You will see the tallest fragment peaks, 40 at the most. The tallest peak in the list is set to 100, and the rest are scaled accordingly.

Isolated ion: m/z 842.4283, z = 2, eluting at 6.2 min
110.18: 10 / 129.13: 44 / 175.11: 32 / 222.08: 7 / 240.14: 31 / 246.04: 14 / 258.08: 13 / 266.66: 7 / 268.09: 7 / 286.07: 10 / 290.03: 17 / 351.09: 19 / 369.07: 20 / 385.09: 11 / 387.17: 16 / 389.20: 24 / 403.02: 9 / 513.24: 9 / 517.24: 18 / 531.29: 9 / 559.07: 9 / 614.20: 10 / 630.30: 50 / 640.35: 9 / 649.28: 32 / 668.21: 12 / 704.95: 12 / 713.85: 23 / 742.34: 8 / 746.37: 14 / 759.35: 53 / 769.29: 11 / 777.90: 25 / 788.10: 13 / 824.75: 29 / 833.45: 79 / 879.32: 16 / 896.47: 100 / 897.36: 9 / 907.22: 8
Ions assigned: y1 = 175.11, y3 = 389.20, y4 = 517.24, y5 = 630.30, y6 = 759.35, y7 = 896.47, y8++ = 513.24, y10++ = 649.28, y11++ = 713.85, y12++ = 777.90, b2 = 258.08, b3 = 387.17, y6-NH3 = 742.34, y11-H2O++ = 704.95, b2-H2O = 240.14, b3-H2O = 369.07, precursor-H2O++ = 833.45, y7 isotope = 897.36
Top candidate: EKEC[Carbamidomethyl]LQHELQTIR
Match confidence: confident
Next best: none
Molecular formula: C70H118N22O24S; Calculated mass: 1682.8410 Da; Share of listed intensity explained: 65%; Observed mass: 1682.842 Da; Stretches of unproven order: C4-L5, T11-I12

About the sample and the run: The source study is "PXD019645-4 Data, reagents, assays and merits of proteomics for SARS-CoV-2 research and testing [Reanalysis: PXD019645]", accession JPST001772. The peptides result from digestion with trypsin. Measurements were performed with Orbitrap Fusion Lumos as the instrument. Low-resolution MS/MS; allow 0.5 m/z on fragment masses.